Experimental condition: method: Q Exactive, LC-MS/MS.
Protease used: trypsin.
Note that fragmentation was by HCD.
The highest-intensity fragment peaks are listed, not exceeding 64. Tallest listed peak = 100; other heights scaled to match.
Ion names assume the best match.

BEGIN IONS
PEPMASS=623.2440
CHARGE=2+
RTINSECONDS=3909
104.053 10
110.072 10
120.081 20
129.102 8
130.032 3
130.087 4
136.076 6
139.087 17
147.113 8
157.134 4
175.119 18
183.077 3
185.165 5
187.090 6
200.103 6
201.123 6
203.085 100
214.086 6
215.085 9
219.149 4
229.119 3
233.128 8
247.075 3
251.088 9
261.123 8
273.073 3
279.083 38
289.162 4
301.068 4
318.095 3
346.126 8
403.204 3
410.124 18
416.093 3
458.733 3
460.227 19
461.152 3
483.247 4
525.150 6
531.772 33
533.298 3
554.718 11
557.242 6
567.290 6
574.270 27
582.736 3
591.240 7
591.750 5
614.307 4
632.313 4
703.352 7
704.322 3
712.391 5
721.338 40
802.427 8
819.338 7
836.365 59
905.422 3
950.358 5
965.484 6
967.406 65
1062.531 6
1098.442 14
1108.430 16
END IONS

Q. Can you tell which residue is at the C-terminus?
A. It is arginine (R).

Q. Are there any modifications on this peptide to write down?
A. Modified: yes (oxidation on M1).

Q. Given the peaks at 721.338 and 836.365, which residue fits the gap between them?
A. Observed difference: 115.027. Matching residue: aspartate (D). Residue mass: 115.027.

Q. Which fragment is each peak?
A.
  104.053 immonium M
  120.081 immonium F
  175.119 y1
  215.085 b2-CH4SO
  247.075 int. MD
  251.088 a2
  279.083 b2
  289.162 y2
  346.126 b3-CH4SO
  403.204 y3
  410.124 b3
  460.227 y4
  461.152 b4-CH4SO
  525.150 b4
  557.242 y5-NH3
  574.270 y5
  721.338 y6
  819.338 y7-NH3
  836.365 y7
  967.406 y8
  1098.442 y9

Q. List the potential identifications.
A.
1. M[Oxidation]MMDFNGNNR, probable, 95%

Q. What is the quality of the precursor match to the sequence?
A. The theoretical m/z is 623.2441, which gives an error of -0.2 ppm.

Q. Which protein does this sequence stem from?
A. APOBEC1 complementation factor (A1CF, Q9NQ94), residues 87 to 96.

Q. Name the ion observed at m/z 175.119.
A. m/z: 175.119 | Ion: y1 | Description: the last residue (R), charge 1+

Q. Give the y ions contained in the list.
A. y1, y2, y3, y4, y5, y6, y7, y8 and y9.